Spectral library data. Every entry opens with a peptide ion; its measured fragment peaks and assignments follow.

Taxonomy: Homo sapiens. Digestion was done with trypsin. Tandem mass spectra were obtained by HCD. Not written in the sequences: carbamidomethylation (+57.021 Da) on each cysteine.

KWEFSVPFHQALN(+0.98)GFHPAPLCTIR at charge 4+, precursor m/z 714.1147
2688.84|4  1383.67|5(y12)
1268.66|6(y11)  1158.56|5(b9)
1150.55|4  1123.56|4(y20-NH3^2)
1039.02|14(y18^2)  1021.52|6(b8)
927.51|100(y8)  917.98|4
904.43|4  895.92|5
848.94|4  847.09|5(y22^3)
840.42|6  839.93|12(y15-NH3^2)
830.46|16(y7)  825.31|3
809.40|5  804.41|5
784.91|15  784.41|4(y14^2)
777.39|17(b6)  769.37|5
759.42|70(y6)  752.33|4
748.89|3(y13^2)  694.36|10(int(PFHQAL))
693.02|16(y18^3)  692.85|4
679.34|4(b11^2)  678.32|5(b5)
665.29|6  658.26|4
650.31|10  641.31|5
634.83|6(y11^2)  629.37|5
613.31|4  611.64|8(y16^3)
591.29|4(b4)  581.29|4(int(PFHQA))
561.78|3  549.28|6(y4)
542.27|3  532.79|5(y9^2)
516.29|18  511.25|3
464.76|5  464.26|3(y8^2)
450.24|3  399.21|4
380.21|15(y6^2)  346.14|3
342.16|3(int(GFH))  328.13|3
316.13|11(int(WE))  298.15|12(b2-NH3)
285.13|3(int(FH))  270.16|4
266.12|3(int(HQ))  240.13|3
217.13|3  216.10|3
Confidence in the match: 0.99